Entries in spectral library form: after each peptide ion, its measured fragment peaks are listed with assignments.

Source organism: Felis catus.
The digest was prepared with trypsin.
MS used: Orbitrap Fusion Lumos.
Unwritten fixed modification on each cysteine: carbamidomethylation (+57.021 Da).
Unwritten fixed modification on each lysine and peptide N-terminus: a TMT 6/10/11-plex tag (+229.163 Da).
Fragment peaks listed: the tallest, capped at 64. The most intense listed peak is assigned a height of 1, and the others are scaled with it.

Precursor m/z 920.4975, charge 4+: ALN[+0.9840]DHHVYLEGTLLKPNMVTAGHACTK
110.07, 0.658 = immonium H
155.45, 0.077
167.34, 0.075
178.24, 0.275
210.01, 0.073
230.17, 0.451 = tag ion
237.13, 0.092 = int(HV)
268.11, 0.077
275.13, 0.078 = int(HH)
288.20, 0.094
340.22, 0.087
373.54, 0.071
376.28, 0.114 = y1
414.29, 0.206 = b2
423.23, 0.101 = y5^2+
439.06, 0.087
445.74, 0.375
450.73, 0.222 = b6-H2O^2+
459.73, 0.809 = b6^2+
470.68, 0.074
477.32, 0.101 = y2
485.22, 0.087
495.27, 0.093
500.26, 0.148 = b7-H2O^2+
509.27, 0.597 = b7^2+
529.32, 0.289 = b3
537.78, 0.084 = y8^2+
576.80, 0.148
581.80, 0.123 = b8-H2O^2+
583.16, 0.094
590.80, 0.362 = b8^2+
597.74, 0.079
637.35, 0.306 = y3
644.34, 0.502 = b4
647.84, 0.103
708.39, 0.395 = y4
711.86, 0.205 = b10^2+
714.32, 0.090
753.41, 0.110 = a5
758.38, 0.094 = y12^2+
781.40, 1.000 = b5
871.54, 0.121
888.96, 0.096
902.47, 0.098 = y6
903.47, 0.104 = y6 M+1
937.01, 0.186 = y13^2+
973.50, 0.098 = y7
993.55, 0.145 = y14^2+
1050.59, 0.103
1051.22, 0.146
1074.56, 0.165 = y8
1082.61, 0.096 = b15^2+
1089.26, 0.089
1101.11, 0.135
1129.13, 0.151 = y17^2+
1129.63, 0.298 = y17^2+ M+1
1134.37, 0.095
1175.29, 0.172
1193.65, 0.121 = y18^2+
1194.15, 0.198 = y18^2+ M+1
1250.70, 0.240
1332.22, 0.508
1381.76, 0.163
1515.75, 0.306 = y12
P(correct): 99%

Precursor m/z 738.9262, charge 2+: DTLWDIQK
110.07, 0.158
120.08, 0.068
136.08, 0.229
158.09, 0.068
173.15, 0.056
175.12, 0.349
175.16, 0.074
188.16, 0.071
230.16, 0.066
230.17, 0.972 = tag ion
288.20, 0.075
315.26, 0.179
321.15, 0.134
343.25, 0.191
345.20, 0.288 = b1
376.27, 0.439 = y1
418.25, 0.075 = a2
430.29, 0.081
434.24, 0.055
442.73, 0.075
446.24, 0.335 = b2
451.27, 0.484
474.80, 0.055
504.33, 0.293 = y2
531.33, 0.071 = a3
532.31, 0.104
541.32, 0.060 = b3-H2O
544.33, 0.142
559.33, 0.361 = b3
559.78, 0.057
591.33, 0.056
617.42, 0.459 = y3
618.34, 0.153
663.40, 0.056
691.40, 0.120
716.91, 0.070
717.41, 0.072 = a4
729.92, 0.161 = precursor-H2O^2+
732.44, 0.332 = y4
745.41, 0.157 = b4
747.38, 0.152
748.42, 0.163
860.43, 1.000 = b5
918.52, 0.277 = y5
973.52, 0.233 = b6
979.52, 0.157
1026.51, 0.661
1031.61, 0.145 = y6
1047.49, 0.065
1101.58, 0.131 = b7
1119.58, 0.083
1132.65, 0.180 = y7
1134.52, 0.409
1135.53, 0.077
1139.59, 0.132
1151.58, 0.068
1152.57, 0.065
1247.62, 0.099
1302.69, 0.074
1318.66, 0.192
1319.66, 0.330
1320.71, 0.435
1321.65, 0.125
1322.66, 0.184
P(correct): 99%

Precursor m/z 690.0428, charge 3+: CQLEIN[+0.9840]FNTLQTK
101.07, 0.106 = immonium Q
102.05, 0.154 = immonium E
110.07, 0.126
120.08, 0.419 = immonium F
136.08, 0.170
138.05, 0.147
159.09, 0.073
168.06, 0.079
169.10, 0.070
175.12, 0.063
178.24, 0.239
183.15, 0.082
197.13, 0.078
198.09, 0.096 = int(NT-H2O)
201.09, 0.073
204.09, 0.188
213.09, 0.103
216.10, 0.155 = int(NT)
230.17, 0.434 = tag ion
235.11, 0.191
248.18, 0.116
270.11, 0.069
294.19, 0.077 = y3-H2O^2+
343.25, 0.114
376.27, 0.666 = y1
390.20, 0.100 = b1
422.71, 0.180
431.71, 0.078
433.30, 0.115
447.31, 0.086
458.23, 0.102
472.30, 0.071
473.33, 0.293
477.32, 0.599 = y2
478.19, 0.064 = int(N[+0.9840]FNT)
489.36, 0.081
504.33, 0.106
518.26, 0.173 = b2
577.35, 0.084
587.37, 0.144 = y3-H2O
588.35, 0.212 = y3-NH3
591.28, 0.069
603.34, 0.084 = a3
605.38, 0.826 = y3
631.34, 0.310 = b3
632.33, 0.070
638.66, 0.071
718.46, 0.211 = y4
732.39, 0.086 = a4
732.70, 0.071
733.03, 0.214
760.38, 1.000 = b4
761.38, 0.359
819.51, 0.091 = y5
844.40, 0.167
862.41, 0.211
873.47, 0.507 = b5
933.45, 0.200
988.49, 0.414 = b6
1062.50, 0.198
1099.05, 0.082
1135.56, 0.239 = b7
1152.52, 0.078
1249.60, 0.071 = b8
P(correct): 99%